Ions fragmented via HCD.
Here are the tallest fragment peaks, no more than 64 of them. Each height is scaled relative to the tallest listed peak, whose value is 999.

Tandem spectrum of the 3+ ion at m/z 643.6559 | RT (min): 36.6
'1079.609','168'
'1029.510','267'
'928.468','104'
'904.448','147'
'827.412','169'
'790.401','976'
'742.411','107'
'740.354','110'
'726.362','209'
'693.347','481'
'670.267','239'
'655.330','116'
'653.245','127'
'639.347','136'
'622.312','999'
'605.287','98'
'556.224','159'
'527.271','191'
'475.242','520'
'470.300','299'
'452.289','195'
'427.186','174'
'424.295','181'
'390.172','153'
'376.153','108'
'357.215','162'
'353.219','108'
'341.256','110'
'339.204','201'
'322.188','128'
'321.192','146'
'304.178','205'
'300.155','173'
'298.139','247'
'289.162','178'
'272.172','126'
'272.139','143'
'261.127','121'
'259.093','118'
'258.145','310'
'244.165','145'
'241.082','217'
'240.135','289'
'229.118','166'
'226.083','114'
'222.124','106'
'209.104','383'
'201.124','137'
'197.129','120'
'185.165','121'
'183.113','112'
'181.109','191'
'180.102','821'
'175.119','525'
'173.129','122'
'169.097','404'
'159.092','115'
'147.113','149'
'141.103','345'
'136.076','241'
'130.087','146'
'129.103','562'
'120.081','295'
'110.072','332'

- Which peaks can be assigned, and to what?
  y_1 175.119
y_2 289.162
y_3 475.242
y_4 622.312
y_5 693.347
y_6 790.401
y_7 904.448
b_2 201.124
b_3 258.145
b_4 357.215
b_5 470.300
y_2-NH3 272.139
y_4-NH3 605.287
y_14-H2O++ 827.412
b_2-H2O 183.113
b_3-H2O 240.135
b_4-H2O 339.204
b_5-H2O 452.289
a_2 173.129
int. PA-CO 141.103
int. PA 169.097
int. EE-H2O 241.082
int. EE 259.093
int. PAE 298.139
int. PAEE 427.186
int. PAEEE 556.224
int. PAEEEN 670.267
immonium F 120.081
immonium W 159.092

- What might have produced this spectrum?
  SLGVIPAEEENPAFWNR (0.99)

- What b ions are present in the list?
  b2, b3, b4 and b5.

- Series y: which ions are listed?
  y1, y2, y3, y4, y5, y6 and y7.